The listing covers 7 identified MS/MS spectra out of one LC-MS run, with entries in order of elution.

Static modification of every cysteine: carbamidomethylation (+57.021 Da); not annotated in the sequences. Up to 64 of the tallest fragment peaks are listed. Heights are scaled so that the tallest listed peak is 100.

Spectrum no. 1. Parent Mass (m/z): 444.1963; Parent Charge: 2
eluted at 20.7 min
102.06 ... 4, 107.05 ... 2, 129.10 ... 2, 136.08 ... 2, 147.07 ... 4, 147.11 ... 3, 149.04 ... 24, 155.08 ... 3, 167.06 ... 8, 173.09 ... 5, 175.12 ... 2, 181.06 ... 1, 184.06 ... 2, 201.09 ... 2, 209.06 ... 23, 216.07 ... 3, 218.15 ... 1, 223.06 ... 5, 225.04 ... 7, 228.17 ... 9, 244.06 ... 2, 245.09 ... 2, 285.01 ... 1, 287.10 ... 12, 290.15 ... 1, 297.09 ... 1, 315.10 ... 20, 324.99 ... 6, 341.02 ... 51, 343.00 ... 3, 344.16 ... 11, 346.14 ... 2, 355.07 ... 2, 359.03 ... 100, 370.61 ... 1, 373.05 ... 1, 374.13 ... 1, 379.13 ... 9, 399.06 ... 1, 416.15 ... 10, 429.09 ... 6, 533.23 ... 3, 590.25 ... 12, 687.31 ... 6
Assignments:
  102.06 Imm-E
  173.09 a2
  175.12 y1
  201.09 b2
  290.15 y2
  344.16 y7^2+
  533.23 y5
  590.25 y6
  687.31 y7
Interpretation: AEPGGGEDR (confidence 0.90)

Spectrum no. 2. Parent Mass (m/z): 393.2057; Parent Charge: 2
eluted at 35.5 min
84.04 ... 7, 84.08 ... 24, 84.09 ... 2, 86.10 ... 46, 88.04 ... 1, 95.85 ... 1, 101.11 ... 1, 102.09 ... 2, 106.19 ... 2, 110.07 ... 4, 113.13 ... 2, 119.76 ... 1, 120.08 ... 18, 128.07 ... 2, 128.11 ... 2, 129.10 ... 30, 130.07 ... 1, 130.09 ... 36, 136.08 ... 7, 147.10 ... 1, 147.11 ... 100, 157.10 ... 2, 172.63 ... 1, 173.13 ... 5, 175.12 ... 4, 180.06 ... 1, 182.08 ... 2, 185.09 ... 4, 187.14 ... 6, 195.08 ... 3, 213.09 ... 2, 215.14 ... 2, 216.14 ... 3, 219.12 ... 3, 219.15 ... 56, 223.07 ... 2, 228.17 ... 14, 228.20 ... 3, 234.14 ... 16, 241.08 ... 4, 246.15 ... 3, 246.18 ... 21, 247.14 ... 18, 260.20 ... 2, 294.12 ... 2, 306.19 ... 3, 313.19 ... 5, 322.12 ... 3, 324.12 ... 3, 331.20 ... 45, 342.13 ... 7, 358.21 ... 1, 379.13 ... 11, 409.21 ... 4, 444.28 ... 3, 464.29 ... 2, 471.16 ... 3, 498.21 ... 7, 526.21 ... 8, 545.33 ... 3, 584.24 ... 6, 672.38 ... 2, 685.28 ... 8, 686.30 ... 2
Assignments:
  84.04 a1
  84.08 Imm-K-NH3
  86.10 Imm-L/I
  101.11 Imm-K
  129.10 y1-H2O
  130.09 y1-NH3
  147.11 y1
  157.10 PS-CO internal
  185.09 PS internal
  187.14 TL-CO internal
  213.09 a2
  215.14 TL internal
  216.14 y2-H2O
  223.07 b2-H2O
  234.14 y2
  241.08 b2
  313.19 y3-H2O
  324.12 b3-H2O
  331.20 y3
  342.13 b3
  444.28 y4
  545.33 y5
Interpretation: [Gln->pyro-Glu]-QETLPSK (confidence 0.98)

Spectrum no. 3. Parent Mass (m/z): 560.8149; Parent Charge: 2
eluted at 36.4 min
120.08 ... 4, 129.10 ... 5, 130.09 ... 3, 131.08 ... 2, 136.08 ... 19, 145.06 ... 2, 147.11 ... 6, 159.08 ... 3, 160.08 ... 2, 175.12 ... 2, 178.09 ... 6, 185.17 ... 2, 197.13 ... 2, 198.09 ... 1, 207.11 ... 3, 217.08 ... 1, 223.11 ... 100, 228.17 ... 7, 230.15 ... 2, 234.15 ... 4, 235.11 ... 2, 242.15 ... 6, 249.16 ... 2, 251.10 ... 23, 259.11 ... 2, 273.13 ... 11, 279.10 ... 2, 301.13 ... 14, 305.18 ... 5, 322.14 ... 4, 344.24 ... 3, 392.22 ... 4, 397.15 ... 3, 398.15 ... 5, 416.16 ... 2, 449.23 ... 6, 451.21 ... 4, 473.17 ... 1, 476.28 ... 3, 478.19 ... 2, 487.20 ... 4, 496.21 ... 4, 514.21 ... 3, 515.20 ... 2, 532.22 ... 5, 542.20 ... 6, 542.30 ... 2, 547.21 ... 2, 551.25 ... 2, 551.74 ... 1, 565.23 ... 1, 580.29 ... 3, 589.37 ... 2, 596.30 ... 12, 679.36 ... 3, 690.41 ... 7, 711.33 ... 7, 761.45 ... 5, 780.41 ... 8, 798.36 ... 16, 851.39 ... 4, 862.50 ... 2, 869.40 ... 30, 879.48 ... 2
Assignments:
  129.10 y1-H2O
  130.09 y1-NH3
  147.11 y1
  305.18 y3
  392.22 y4
  580.29 y6
Interpretation: KGELISTSSAK (confidence 0.90)

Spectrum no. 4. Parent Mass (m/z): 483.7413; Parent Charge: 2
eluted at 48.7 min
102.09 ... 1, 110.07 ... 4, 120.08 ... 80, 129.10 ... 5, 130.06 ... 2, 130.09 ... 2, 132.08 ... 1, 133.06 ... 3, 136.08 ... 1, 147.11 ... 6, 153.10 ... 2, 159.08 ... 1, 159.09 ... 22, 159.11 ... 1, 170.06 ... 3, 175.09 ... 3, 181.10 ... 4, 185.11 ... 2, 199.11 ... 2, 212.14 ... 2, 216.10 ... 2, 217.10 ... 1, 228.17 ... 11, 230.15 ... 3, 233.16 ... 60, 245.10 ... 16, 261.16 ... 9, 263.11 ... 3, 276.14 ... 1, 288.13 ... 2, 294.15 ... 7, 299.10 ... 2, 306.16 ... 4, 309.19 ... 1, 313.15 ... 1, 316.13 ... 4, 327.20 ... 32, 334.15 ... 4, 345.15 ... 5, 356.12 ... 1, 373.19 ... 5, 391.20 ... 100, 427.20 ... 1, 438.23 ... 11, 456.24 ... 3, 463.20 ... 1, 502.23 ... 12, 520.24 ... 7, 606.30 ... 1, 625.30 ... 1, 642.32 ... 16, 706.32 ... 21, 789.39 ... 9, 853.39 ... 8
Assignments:
  120.08 Imm-F
  129.10 y1-H2O
  130.09 y1-NH3
  147.11 y1
  159.09 Imm-W
  217.10 PM[Oxidation]-CO internal
  230.15 y2-CH4SO
  233.16 a2
  245.10 PM[Oxidation] internal
  261.16 b2
  276.14 y2-H2O
  288.13 WE-CO internal
  294.15 y2
  306.16 FW-CO internal
  316.13 WE internal
  327.20 y3-CH4SO
  334.15 FW internal
  345.15 y5-NH3^2+
  373.19 y3-H2O
  391.20 y3
  427.20 y6^2+
  456.24 y4-CH4SO
  463.20 FWE internal
  502.23 y4-H2O
  520.24 y4
  642.32 y5-CH4SO
  706.32 y5
  789.39 y6-CH4SO
  853.39 y6
Interpretation: LFWEPM[Oxidation]K (confidence 0.99)

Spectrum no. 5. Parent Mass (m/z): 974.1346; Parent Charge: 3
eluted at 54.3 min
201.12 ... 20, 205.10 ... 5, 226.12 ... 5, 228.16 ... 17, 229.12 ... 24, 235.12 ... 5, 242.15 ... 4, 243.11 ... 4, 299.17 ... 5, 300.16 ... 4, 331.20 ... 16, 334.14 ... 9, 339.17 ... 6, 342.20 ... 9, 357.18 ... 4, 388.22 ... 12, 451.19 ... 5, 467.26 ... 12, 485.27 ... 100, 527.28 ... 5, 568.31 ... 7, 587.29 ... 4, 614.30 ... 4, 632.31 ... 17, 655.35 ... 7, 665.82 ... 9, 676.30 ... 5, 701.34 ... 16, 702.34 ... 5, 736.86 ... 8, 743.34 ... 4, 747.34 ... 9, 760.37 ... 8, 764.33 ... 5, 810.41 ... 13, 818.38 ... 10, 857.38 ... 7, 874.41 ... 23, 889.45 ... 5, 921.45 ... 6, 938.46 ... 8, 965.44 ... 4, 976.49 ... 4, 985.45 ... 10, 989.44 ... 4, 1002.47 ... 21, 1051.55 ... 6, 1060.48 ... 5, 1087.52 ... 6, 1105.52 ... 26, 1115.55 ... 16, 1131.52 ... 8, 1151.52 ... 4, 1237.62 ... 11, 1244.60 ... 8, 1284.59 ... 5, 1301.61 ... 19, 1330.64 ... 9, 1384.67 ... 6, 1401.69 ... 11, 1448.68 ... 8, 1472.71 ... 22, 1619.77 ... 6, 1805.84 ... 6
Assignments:
  201.12 a2
  205.10 FG internal
  226.12 QP internal
  229.12 b2
  235.12 PH internal
  242.15 LQ internal
  243.11 QN internal
  299.17 LGQ internal
  300.16 GEL internal
  331.20 y3
  334.14 FGE internal
  339.17 PGPS internal
  342.20 b3
  388.22 y4
  451.19 PHSE internal
  467.26 y5-H2O
  485.27 y5
  527.28 b5
  568.31 y6-CH4SO
  614.30 y6-H2O
  632.31 y6
  655.35 b6
  665.82 b13^2+
  701.34 b14^2+
  736.86 b15^2+
  743.34 y7-NH3
  760.37 y7
  810.41 y8-CH4SO
  857.38 y8-NH3
  874.41 y8
  889.45 b8
  938.46 y9-CH4SO
  976.49 b9
  985.45 y9-NH3
  1002.47 y9
  1051.55 y10-CH4SO
  1087.52 b10-H2O
  1105.52 b10
  1115.55 y10
  1237.62 y12-CH4SO
  1244.60 y11
  1284.59 y12-NH3
  1301.61 y12
  1330.64 b13
  1401.69 b14
  1448.68 y13
  1472.71 b15
  1619.77 b16
  1805.84 b18
Interpretation: DLLGQQPHSEPGAAAFGELQNQM[Oxidation]PGPSK (confidence 0.99)

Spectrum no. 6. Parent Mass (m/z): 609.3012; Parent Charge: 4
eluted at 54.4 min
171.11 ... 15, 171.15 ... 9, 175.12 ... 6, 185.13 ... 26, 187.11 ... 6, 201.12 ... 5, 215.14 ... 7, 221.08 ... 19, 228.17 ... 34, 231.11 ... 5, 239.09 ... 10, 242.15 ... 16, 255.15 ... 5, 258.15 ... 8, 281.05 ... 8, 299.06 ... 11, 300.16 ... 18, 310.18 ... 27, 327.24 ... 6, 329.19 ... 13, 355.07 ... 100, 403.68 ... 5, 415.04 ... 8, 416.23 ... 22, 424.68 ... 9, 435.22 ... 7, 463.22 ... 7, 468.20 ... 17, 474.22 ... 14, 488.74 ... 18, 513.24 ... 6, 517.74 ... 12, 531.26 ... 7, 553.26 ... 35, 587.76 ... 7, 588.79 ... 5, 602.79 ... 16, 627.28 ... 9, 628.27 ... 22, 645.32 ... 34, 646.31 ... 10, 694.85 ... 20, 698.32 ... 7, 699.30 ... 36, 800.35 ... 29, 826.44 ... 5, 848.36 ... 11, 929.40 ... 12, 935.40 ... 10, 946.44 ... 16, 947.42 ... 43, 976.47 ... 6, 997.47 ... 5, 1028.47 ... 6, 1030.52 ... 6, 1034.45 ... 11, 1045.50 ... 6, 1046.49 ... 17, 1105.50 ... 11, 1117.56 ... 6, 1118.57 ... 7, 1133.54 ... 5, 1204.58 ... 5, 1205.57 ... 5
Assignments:
  175.12 y1
  935.40 b9
  1046.49 y9
  1105.50 b11
  1133.54 y10
  1204.58 b12
Interpretation: SFNSDSPSIIGVPSETQTSPVER (confidence 0.90)

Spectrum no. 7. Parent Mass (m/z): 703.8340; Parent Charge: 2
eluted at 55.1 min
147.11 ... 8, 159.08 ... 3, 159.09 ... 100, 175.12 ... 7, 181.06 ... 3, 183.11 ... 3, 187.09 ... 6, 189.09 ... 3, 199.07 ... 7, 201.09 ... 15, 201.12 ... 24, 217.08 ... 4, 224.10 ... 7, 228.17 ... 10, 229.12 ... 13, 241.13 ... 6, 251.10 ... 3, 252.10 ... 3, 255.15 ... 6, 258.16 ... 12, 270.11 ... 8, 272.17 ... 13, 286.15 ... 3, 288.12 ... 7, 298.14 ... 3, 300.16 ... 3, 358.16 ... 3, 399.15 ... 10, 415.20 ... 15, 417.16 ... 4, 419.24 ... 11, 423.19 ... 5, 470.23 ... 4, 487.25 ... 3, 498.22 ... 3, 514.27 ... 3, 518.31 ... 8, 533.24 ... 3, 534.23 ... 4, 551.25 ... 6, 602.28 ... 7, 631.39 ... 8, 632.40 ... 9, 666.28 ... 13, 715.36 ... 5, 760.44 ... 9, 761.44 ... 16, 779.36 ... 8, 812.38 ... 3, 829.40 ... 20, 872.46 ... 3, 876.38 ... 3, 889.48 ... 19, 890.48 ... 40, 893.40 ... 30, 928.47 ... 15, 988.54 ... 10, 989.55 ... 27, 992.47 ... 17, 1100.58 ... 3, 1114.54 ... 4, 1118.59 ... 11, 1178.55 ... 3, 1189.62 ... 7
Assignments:
  147.11 y1
  159.09 Imm-W
  201.12 a2
  229.12 b2
  415.20 b3
  423.19 y3
  487.25 y4-CH4SO
  514.27 b4
  533.24 y4-H2O
  534.23 y4-NH3
  551.25 y4
  602.28 y5-CH4SO
  666.28 y5
  715.36 y6-CH4SO
  779.36 y6
  829.40 y7-CH4SO
  876.38 y7-NH3
  893.40 y7
  928.47 y8-CH4SO
  992.47 y8
  1178.55 y9
Interpretation: DLWVNIDQM[Oxidation]EK (confidence 0.99)
Likely co-fragmented peptide: ESAEVEEIVFPR, charge 2, m/z 702.85; its peaks: y1 175.12, b2 217.08, y2 272.17, b3 288.12, b4 417.16, y3 419.24, y4 518.31, y5 631.39, y6 760.44, y7 889.48, y8 988.54

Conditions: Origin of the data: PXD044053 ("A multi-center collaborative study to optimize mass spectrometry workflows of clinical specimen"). The sample analysed here came from Homo sapiens. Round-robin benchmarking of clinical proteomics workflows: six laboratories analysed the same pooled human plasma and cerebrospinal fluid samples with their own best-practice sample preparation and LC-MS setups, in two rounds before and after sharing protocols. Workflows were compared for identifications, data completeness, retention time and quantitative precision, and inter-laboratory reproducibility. Pooled plasma or CSF digested with lab-specific protocols (in-gel, in-solution, SP3, PreOmics kits; trypsin or LysC-trypsin), iRT peptides spiked; nano/micro-flow LC on Orbitrap (Exploris, Q Exactive HF/HF-X) or timsTOF, DDA and DIA, ten replicates per setup. Digestion: trypsin. Acquired with HCD fragmentation.